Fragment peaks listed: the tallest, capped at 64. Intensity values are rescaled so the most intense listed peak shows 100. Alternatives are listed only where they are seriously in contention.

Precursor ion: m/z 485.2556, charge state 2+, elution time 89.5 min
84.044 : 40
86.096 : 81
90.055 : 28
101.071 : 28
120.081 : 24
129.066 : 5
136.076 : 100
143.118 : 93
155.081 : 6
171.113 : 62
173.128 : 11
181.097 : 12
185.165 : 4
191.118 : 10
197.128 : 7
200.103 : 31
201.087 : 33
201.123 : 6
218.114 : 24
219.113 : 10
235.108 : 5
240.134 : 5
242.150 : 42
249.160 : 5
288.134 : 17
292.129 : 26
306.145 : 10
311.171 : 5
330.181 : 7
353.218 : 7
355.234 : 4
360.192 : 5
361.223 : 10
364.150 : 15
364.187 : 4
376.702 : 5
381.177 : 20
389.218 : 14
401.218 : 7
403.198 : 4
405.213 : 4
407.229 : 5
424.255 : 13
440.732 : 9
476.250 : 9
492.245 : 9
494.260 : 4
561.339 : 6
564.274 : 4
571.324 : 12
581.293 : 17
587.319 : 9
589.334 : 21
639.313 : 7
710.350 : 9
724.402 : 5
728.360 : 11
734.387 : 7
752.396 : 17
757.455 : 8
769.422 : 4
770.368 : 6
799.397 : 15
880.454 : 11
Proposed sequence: GLAFSLYQA 99%
Monoisotopic mass: 968.4967 Da; Precursor mass error: -0.1 ppm; Intensity explained: 86%; Backbone bonds with an ion: 7 of 8; Source protein: Serpin H1 (SERPINH1, P50454); Taxon: Homo sapiens
Peak annotations: 90.055 is y1, 218.114 is y2, 381.177 is y3, 494.260 is y4, 581.293 is y5, 728.360 is y6, 799.397 is y7, 171.113 is b2, 242.150 is b3, 389.218 is b4, 476.250 is b5, 589.334 is b6, 752.396 is b7, 880.454 is b8, 200.103 is y2-H2O, 201.087 is y2-NH3, 364.150 is y3-NH3, 710.350 is y6-H2O, 571.324 is b6-H2O, 734.387 is b7-H2O, 143.118 is a2, 361.223 is a4, 561.339 is a6, 724.402 is a7, 173.128 is internal SL-CO, 191.118 is internal AF-CO, 201.123 is internal SL, 219.113 is internal AF, 235.108 is internal FS, 288.134 is internal AFS-H2O, 292.129 is internal YQ, 306.145 is internal AFS, 364.187 is internal SLY, 405.213 is internal LYQ, 492.245 is internal SLYQ, 84.044 is immonium Q-NH3, 86.096 is immonium L/I, 101.071 is immonium Q, 120.081 is immonium F, 136.076 is immonium Y

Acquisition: The sample comes from Homo sapiens. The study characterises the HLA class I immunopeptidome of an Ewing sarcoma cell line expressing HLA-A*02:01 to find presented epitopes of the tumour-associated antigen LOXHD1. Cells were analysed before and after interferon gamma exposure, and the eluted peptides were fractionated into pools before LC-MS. Sample conditions: run type: fraction series; strain: SK-N-MC expressing HLA-A*02:01; material: cells; health: Ewing sarcoma; treatment: interferon gamma; dose: 100 IU/mL; time: 24 h; extract: HLA class I peptides (bb7.2 immunoprecipitation); fraction: 6. The spectra come from peptides that were not subjected to protease digestion. Tandem mass spectra were obtained on Orbitrap Fusion by means of HCD fragmentation.